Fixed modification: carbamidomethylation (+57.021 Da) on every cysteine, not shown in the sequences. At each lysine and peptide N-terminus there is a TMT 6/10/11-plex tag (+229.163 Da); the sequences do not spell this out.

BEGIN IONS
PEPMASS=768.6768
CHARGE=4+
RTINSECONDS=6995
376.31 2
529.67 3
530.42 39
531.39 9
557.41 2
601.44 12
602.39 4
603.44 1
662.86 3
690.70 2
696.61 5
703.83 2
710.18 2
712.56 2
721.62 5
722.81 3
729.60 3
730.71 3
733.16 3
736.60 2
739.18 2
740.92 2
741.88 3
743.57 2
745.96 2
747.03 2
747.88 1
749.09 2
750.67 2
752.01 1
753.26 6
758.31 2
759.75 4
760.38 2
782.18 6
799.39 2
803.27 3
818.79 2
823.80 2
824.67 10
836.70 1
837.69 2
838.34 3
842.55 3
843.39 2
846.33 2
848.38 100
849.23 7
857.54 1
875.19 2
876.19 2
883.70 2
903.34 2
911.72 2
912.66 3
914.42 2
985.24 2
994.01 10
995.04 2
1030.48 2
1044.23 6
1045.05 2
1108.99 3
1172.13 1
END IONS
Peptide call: KPQTVAASSIYSMYTQQQAPGK (near certain)
Modified residues: only the fixed ones
Formula: C128[13C]12H226N31[15N]3O40S
Error: +1.7 ppm
Explained intensity: 59%
Bonds covered: 8 of 21
Protein match: Apoptosis-stimulating of p53 protein 2 (TP53BP2, Q13625)
Protein's organism: Homo sapiens
Observed mass: 3070.678 Da
Residues the ladder does not order: K1-I10, S12-Y14, P20-G21
Labelled peaks: {"y1": 376.31, "y3": 530.42, "y3 isotope": 531.39, "y4": 601.44, "y4 isotope": 602.39, "b10++": 721.62, "y5": 729.60, "b11++": 803.27, "b19+++": 848.38, "b14++": 994.01, "b15++": 1044.23}

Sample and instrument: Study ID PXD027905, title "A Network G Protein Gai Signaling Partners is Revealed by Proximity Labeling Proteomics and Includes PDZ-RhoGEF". Origin (species): Homo sapiens. Digestion of the proteins employed trypsin. The spectra come from Orbitrap Fusion, and fragmentation was by CID. Fragments were measured at unit resolution, so match them within 0.5 m/z.